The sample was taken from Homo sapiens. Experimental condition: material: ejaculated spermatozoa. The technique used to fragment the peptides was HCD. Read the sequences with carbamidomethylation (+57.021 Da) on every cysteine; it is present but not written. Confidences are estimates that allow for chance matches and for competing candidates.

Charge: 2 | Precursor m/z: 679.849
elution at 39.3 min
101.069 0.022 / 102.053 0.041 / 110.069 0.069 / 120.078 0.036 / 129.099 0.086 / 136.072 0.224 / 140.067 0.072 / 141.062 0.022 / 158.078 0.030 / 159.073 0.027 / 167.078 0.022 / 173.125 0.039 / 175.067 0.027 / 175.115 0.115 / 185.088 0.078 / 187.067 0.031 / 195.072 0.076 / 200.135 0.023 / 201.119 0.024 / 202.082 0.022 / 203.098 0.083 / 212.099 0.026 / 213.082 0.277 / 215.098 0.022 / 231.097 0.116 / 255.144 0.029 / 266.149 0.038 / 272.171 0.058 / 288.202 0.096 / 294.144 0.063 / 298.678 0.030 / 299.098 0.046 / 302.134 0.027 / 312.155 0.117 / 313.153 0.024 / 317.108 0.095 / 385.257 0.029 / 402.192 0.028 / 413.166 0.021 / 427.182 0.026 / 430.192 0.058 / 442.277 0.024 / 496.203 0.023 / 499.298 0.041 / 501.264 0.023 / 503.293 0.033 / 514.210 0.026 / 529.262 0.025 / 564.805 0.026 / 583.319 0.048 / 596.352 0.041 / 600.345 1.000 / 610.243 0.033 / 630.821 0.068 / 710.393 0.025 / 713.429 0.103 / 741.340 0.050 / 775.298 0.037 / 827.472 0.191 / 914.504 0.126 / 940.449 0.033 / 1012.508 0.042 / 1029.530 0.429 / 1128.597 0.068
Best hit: ETVN[+0.9840]SNIPTNLR
Certainty: 99%
Alternative assignments: none
Mods: deamidation on N4
Monoisotopic mass: 1357.6838 Da
Explained intensity: 56%
Cleavages seen: 8 of 11
Protein: Fibrinogen beta chain (FGB, P02675)
Residues: 185-196
Residues whose order the peaks leave open: E1-T2, T9-N10, L11-R12
Annotation:
y2+ +LR	288.202
y4+ +TN	503.293
y5+ +P	600.345
y6+ +I	713.429
y7+ +N	827.472
y8+ +S	914.504
y9+ +N[+0.9840]	1029.530
y10+ +V	1128.597
y10++	564.805
b2+ +ET	231.097
y5-NH3+	583.319
y9-NH3+	1012.508
b3-H2O+	312.155
b4-H2O+	427.182
b5-H2O+	514.210
b7-H2O+	741.340
SN internal	202.082
N[+0.9840]SN-H2O internal	299.098
VN[+0.9840]S internal	302.134
N[+0.9840]SN internal	317.108
N[+0.9840]SNI internal	430.192